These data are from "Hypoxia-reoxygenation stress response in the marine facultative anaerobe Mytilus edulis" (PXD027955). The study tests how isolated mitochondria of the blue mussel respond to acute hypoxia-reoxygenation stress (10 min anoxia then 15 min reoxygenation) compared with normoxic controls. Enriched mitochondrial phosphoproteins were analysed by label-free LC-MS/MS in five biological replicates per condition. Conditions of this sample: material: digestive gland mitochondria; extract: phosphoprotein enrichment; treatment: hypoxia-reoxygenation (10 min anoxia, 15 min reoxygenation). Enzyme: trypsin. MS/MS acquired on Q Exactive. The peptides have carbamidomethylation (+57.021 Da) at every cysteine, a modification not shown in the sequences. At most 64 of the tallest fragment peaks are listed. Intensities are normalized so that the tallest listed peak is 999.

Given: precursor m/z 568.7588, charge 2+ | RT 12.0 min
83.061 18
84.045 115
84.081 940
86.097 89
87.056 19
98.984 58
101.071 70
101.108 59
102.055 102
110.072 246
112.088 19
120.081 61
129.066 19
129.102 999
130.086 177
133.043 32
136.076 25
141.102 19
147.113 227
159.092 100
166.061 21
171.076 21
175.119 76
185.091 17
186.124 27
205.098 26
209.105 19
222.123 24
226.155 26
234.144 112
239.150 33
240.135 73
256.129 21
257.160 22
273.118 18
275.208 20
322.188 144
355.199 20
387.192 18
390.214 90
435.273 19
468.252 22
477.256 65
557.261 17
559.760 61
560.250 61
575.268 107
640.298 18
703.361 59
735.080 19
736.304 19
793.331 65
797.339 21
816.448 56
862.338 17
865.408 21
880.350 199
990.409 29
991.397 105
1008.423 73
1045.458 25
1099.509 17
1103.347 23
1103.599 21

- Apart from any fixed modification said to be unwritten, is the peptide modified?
  No reportable modification.

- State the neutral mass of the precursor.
  Result 1135.503 Da; calc: (m/z − 1.00728) × 2.

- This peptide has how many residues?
  10 residues long.

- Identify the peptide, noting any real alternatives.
  KQSGCGEGWK
Certainty: 99%

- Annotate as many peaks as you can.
  y1-H2O at 129.102; K-NH3 immonium at 84.081; y1 at 147.113; y8 at 880.350; y1-NH3 at 130.086; E-H2O immonium at 84.045; y9-NH3 at 991.397; E immonium at 102.055; W immonium at 159.092; y3 at 390.214; y9 at 1008.423; b2-NH3 at 240.135; Q immonium at 101.071; y7 at 793.331; prec-NH3++ at 560.250; prec-H2O++ at 559.760; a1 at 101.108; b2-H2O at 239.150; C(cam) immonium at 133.043; b9 at 990.409; b2 at 257.160; y6 at 736.304; internal QSG at 273.118; y8-H2O at 862.338

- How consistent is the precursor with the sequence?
  The m/z should be 568.7613 in theory, so the error is -4.4 ppm.

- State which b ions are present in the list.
  b2 and b9.